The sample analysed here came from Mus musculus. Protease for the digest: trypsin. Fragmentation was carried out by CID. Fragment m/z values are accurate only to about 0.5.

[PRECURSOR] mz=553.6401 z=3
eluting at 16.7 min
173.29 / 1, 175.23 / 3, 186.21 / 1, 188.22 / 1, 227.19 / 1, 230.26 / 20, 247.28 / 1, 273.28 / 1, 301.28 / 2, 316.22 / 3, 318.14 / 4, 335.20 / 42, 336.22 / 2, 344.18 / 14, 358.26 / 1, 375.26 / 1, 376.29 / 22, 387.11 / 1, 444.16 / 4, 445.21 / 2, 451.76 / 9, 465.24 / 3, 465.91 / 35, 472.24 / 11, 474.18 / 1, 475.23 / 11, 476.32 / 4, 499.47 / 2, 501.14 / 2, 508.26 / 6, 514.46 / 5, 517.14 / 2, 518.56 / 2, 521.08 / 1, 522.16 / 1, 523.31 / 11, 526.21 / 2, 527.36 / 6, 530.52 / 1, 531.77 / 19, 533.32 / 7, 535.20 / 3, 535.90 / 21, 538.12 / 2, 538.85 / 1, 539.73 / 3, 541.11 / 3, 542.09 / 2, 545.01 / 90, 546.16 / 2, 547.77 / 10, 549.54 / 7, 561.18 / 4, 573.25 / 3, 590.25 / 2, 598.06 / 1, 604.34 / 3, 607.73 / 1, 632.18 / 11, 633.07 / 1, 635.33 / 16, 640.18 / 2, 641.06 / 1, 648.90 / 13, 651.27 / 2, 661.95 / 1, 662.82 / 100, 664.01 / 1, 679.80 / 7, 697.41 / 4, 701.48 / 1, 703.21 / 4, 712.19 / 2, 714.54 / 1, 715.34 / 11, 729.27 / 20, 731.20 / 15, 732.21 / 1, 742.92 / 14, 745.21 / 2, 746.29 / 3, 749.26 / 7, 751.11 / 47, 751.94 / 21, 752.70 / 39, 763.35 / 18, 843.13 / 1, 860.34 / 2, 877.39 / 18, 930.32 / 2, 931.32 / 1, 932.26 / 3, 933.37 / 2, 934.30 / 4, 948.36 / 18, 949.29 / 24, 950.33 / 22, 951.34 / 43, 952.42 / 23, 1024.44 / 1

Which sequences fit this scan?
  [+229.1629]-AGSQK[+229.1629]PAPEC[+57.0215]R: firm, 99%

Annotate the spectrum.
662.82 b9^2+, 335.20 y2, 465.91 b5^2+, 729.27 y6, 742.92 b10^2+, 632.18 y5, 547.77 prec-H2O^3+, 679.80 y10^2+, 514.46 b6^2+, 561.18 y4, 318.14 y2-NH3, 175.23 y1, 573.25 b4, 301.28 b1, 633.07 y5 13C

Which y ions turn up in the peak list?
y1, y2, y4, y5, y6 and y10.

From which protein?
Neuronal tyrosine-phosphorylated phosphoinositide-3-kinase adapter 1 (Nyap1, Q6PFX7), residues 138 to 148.

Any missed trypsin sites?
There are none.

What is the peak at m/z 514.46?
m/z 514.46 is due to b6^2+, that is, the first 6 residues (AGSQKP), charge 2+.